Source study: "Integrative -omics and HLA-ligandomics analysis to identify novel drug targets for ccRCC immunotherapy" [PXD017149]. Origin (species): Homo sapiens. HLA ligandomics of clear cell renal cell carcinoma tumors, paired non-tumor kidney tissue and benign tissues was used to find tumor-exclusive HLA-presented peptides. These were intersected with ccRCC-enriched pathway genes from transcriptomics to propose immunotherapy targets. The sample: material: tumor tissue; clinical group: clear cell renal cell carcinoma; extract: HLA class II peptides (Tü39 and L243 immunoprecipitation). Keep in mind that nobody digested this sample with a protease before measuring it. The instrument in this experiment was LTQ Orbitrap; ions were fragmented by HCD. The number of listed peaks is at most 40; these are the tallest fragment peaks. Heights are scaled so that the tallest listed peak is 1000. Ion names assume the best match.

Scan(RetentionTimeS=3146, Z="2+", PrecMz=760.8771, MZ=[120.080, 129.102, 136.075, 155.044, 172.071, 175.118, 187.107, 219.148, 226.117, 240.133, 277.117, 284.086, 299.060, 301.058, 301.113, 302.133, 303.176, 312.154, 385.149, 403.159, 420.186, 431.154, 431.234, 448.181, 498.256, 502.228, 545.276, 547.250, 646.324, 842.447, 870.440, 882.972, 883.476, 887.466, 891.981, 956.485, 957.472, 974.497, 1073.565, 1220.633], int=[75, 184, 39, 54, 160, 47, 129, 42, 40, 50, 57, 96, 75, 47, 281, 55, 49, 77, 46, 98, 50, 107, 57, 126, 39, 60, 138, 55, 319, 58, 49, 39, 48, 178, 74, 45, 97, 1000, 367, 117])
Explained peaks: 120.08 -> Imm-F, 155.04 -> b2-NH3, 172.07 -> b2, 175.12 -> y1, 187.11 -> internal VS, 277.12 -> internal EF, 284.09 -> b3-NH3, 301.11 -> b3, 303.18 -> y2, 420.19 -> a4, 431.15 -> b4-NH3, 431.23 -> y3, 448.18 -> b4, 545.28 -> y4, 547.25 -> b5, 646.32 -> y5, 870.44 -> y7-NH3, 887.47 -> y7, 956.49 -> y8-H2O, 957.47 -> y8-NH3, 974.50 -> y8, 1073.57 -> y9, 1220.63 -> y10
Peptide matches:
1) GNEFVSQLTNQQR (very strong, 99%)
Elemental formula: C63H101N21O23; Calculated monoisotopic mass: 1519.7379 Da; Bond coverage: 10 of 12; Organism: Homo sapiens; Neutral mass: 1519.740 Da; Residues whose order the peaks leave open: G1-N2, Q7-L8